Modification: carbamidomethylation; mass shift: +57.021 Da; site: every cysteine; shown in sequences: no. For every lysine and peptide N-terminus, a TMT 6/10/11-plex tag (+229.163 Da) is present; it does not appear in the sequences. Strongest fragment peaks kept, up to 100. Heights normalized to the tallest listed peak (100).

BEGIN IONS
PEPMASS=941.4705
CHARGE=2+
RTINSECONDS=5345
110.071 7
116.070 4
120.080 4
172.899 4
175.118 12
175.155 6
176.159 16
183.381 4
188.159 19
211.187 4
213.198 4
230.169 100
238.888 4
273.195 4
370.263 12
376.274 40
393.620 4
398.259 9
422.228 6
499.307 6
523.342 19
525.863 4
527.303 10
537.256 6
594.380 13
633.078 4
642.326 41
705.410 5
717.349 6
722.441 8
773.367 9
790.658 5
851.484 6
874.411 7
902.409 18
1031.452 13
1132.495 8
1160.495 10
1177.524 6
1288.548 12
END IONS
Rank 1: PAEDMEEEQAFK
Conf.: confident
Modified residues: only the fixed ones
Elemental formula: C76[13C]8H130N16[15N]2O28S
Monoisotopic mass: 1880.9232 Da
Precursor mass error: +1.7 ppm
Explained intensity: 73%
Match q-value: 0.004
From protein: Heterogeneous nuclear ribonucleoprotein K (HNRNPK, P61978)
Protein positions: 23-34
Species: Homo sapiens
Measured neutral mass: 1880.926 Da
Assigned peaks: 120.080 [immonium F]; 230.169 [whole tag]; 370.263 [a2]; 376.274 [y1]; 398.259 [b2]; 499.307 [a3]; 523.342 [y2]; 527.303 [b3]; 594.380 [y3]; 642.326 [b4]; 705.410 [y4-NH3]; 722.441 [y4]; 773.367 [b5]; 851.484 [y5]; 874.411 [a6]; 902.409 [b6]; 1031.452 [b7]; 1132.495 [a8]; 1160.495 [b8]; 1288.548 [b9]

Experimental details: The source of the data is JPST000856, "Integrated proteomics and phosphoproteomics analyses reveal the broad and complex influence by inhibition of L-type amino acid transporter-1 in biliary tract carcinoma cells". Biological source: Homo sapiens. Recorded for this sample: strain: KKU-213; material: biliary tract cancer cells; extract: whole proteome. Proteins were digested with trypsin. Spectra were acquired on Q Exactive.